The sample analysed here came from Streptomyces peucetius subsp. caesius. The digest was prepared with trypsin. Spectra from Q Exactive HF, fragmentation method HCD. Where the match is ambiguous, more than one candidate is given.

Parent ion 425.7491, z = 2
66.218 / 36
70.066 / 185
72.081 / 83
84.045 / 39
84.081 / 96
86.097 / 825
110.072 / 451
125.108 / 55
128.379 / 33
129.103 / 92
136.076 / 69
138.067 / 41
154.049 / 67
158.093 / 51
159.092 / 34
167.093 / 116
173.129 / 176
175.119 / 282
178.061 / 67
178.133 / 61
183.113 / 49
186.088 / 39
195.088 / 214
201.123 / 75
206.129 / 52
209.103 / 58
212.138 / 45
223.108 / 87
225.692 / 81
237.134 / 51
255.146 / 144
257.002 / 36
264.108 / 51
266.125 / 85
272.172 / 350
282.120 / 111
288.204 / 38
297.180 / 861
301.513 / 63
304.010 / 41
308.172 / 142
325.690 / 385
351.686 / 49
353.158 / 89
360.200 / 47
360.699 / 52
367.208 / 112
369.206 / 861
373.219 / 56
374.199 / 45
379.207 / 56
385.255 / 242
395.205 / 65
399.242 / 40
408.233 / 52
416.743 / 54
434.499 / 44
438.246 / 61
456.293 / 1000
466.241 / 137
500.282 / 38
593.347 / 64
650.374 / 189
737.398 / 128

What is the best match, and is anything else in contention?
* LSGHAIPR (confidence 99%)

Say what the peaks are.
y1 at 175.119, y2 at 272.172, y3 at 385.255, y4 at 456.293, y5 at 593.347, y5 2+ at 297.180, y6 at 650.374, y6 2+ at 325.690, y7 at 737.398, y7 2+ at 369.206, b2 at 201.123, b4 at 395.205, b5 at 466.241, y1-NH3 at 158.093, y2-NH3 at 255.146, y7-H2O 2+ at 360.200, b2-H2O at 183.113, a2 at 173.129, a4 at 367.208, a5 at 438.246, p-H2O 2+ at 416.743, internal-GH-CO at 167.093, internal-GH at 195.088, internal-HA at 209.103, internal-SGH-H2O at 264.108, internal-GHA at 266.125, internal-SGH at 282.120, internal-SGHA at 353.158, internal-GHAI at 379.207, imm. P at 70.066, imm. L/I at 86.097, imm. H at 110.072

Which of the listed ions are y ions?
y1, y2, y3, y4, y5, y6 and y7.